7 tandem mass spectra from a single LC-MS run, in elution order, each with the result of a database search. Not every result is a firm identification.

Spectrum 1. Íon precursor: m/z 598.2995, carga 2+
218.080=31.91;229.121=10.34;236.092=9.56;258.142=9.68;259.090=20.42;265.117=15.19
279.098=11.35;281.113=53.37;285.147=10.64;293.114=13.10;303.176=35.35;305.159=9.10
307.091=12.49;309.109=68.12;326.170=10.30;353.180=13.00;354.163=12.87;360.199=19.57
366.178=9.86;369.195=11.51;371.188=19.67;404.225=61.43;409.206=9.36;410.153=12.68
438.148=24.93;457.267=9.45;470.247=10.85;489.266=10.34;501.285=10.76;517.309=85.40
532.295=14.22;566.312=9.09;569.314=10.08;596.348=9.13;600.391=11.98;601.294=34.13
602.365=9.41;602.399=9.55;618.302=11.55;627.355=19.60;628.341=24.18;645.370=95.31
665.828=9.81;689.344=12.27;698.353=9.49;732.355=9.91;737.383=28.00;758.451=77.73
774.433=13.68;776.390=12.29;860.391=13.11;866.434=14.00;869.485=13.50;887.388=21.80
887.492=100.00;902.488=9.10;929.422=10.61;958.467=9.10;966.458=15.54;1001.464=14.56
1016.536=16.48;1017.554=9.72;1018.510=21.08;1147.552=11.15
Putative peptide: unidentified

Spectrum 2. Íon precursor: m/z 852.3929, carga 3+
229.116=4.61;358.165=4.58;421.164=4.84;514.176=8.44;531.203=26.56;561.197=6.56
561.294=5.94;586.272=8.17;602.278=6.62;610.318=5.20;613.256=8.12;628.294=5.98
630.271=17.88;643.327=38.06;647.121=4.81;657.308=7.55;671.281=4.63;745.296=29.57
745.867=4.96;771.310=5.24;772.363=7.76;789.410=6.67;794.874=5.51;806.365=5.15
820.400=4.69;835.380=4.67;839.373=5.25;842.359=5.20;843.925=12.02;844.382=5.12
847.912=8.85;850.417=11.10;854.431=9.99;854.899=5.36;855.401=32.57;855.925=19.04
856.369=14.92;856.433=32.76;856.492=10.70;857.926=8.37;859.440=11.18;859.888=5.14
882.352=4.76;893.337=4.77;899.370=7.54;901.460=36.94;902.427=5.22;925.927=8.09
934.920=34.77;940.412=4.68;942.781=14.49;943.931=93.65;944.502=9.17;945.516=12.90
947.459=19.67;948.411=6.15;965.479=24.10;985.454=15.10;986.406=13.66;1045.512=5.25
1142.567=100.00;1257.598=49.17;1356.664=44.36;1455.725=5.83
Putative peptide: VEDELPHEDEKTDASAEVSELGR
How sure: 0.50
Peaks accounted for: {"561.294": "y5", "789.410": "y7", "985.454": "y18^2", "229.116": "b2", "586.272": "b5", "820.400": "b7", "948.411": "b17^2", "794.874": "y15-H2O^2", "859.888": "y16-NH3^2", "839.373": "b15-H2O^2"}

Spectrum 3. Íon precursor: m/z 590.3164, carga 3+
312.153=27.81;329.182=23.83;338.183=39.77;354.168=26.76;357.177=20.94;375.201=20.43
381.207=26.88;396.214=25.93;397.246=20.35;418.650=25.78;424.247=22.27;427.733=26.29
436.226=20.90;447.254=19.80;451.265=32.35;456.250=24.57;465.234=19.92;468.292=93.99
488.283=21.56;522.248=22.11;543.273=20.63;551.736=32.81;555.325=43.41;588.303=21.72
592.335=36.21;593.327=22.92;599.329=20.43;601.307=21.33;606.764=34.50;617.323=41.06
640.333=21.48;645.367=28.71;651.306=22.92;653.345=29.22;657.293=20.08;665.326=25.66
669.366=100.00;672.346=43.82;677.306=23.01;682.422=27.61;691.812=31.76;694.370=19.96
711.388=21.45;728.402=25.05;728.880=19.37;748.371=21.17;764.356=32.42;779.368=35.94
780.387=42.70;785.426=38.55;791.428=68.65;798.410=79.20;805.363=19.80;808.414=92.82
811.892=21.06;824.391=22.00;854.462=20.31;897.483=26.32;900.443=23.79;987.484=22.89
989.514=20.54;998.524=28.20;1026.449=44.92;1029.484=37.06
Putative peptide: QSLIESITVENSPPVR
How sure: 0.90
Modified residues: none
Calculated monoisotopic mass: 1767.9367 Da
Precursor mass error: -5.3 ppm
Bond coverage: 7 of 15
Peaks accounted for: {"468.292": "y4", "555.325": "y5", "669.366": "y6", "798.410": "y7", "897.483": "y8", "998.524": "y9", "329.182": "b3", "451.265": "y4-NH3", "312.153": "b3-NH3", "640.333": "b6-H2O", "854.462": "b8-H2O"}
Probably co-isolated: ERPAFALSGDSLFYAK/3 at m/z 591.30, with b5 601.307, b6 672.346, b7 785.426, y8 900.443

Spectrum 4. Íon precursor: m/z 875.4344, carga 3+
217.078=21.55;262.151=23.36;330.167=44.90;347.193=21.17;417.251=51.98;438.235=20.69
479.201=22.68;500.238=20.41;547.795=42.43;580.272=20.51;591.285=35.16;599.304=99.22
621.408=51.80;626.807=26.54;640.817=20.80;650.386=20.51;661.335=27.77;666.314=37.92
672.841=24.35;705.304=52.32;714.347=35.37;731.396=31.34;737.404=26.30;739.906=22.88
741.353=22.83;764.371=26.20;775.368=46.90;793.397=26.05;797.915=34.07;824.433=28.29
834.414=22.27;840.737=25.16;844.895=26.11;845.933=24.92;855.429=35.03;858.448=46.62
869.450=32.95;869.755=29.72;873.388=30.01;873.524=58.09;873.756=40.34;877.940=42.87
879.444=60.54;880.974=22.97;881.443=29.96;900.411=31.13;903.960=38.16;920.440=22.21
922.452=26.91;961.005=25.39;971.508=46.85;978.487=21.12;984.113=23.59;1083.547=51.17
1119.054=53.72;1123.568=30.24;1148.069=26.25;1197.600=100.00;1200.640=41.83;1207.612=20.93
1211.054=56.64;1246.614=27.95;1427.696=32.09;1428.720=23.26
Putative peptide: SELENMLVQHVFPEFSSPAGHLR
How sure: 0.90
Modified residues: none
Calculated monoisotopic mass: 2623.2853 Da
Precursor mass error: -1.5 ppm
Bond coverage: 9 of 22
Peaks accounted for: {"737.404": "y7", "824.433": "y8", "971.508": "y9", "1197.600": "y11", "599.304": "y11^2", "672.841": "y12^2", "961.005": "y17^2", "1083.547": "y19^2", "1148.069": "y20^2", "330.167": "b3", "591.285": "b10^2", "640.817": "b11^2", "1427.696": "b12", "714.347": "b12^2", "845.933": "y15-H2O^2", "869.755": "parent-NH3^3"}

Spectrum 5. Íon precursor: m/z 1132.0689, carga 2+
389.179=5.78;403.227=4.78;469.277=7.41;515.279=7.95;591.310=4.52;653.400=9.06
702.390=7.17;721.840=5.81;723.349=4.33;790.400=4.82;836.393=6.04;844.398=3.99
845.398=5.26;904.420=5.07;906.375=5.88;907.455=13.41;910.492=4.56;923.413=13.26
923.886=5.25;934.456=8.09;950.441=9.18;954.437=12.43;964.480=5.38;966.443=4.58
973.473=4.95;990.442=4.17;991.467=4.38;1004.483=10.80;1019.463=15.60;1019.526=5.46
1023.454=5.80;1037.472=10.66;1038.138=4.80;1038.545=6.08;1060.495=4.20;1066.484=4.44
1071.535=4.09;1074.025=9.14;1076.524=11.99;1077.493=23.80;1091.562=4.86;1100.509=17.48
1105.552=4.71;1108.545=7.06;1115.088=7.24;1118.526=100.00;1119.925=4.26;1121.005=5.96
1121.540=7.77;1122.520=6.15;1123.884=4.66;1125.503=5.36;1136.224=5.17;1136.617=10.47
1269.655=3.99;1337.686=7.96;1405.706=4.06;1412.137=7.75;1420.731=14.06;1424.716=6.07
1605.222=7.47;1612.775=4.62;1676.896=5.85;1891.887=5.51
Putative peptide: no confident match

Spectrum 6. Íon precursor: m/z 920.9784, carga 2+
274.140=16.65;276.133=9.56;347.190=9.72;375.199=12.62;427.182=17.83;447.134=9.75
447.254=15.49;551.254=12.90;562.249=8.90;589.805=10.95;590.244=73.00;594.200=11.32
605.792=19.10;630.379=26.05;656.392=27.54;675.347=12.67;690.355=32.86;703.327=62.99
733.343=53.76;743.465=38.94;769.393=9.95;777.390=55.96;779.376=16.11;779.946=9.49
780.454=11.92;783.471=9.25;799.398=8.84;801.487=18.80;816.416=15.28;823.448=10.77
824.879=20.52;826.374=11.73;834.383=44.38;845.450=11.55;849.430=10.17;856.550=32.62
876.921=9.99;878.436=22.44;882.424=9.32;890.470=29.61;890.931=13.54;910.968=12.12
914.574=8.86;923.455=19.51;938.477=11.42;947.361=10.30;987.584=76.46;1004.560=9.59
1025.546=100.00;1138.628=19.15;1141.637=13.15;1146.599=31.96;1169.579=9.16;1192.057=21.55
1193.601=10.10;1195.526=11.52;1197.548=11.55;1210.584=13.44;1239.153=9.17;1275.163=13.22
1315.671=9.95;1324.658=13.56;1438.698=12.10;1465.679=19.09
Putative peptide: (pyro)-QLSDYIIPAM(ox)LEALHK
How sure: 0.90
Modified residues: cyclisation to pyroglutamate on the N-terminus and oxidation on M10
Calculated monoisotopic mass: 1839.9441 Da
Precursor mass error: -1.0 ppm
Bond coverage: 4 of 15
Peaks accounted for: {"1025.546": "y9", "1138.628": "y10", "427.182": "b4", "590.244": "b5", "703.327": "b6", "816.416": "b7", "562.249": "a5"}

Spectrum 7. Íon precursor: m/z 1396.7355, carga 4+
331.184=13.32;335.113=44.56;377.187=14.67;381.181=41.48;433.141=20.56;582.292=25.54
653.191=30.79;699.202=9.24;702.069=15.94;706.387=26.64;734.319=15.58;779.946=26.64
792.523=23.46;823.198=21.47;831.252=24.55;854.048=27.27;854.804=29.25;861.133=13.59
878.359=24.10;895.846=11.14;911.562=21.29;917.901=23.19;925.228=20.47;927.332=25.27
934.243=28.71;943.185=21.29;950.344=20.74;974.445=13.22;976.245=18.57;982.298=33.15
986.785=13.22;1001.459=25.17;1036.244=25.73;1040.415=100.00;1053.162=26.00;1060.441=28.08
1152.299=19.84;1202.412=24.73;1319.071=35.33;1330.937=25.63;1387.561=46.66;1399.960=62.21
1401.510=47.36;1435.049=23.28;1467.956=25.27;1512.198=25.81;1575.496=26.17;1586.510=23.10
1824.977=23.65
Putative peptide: no confident match

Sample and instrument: Derived from Arabidopsis thaliana. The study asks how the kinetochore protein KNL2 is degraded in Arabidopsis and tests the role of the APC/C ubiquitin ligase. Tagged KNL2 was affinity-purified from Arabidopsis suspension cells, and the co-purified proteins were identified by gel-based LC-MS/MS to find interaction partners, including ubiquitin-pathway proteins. Recorded for this sample: extract: IgG bead affinity purification, in-gel tryptic digest. Peptides were produced with trypsin as the protease. Data acquired on maXis.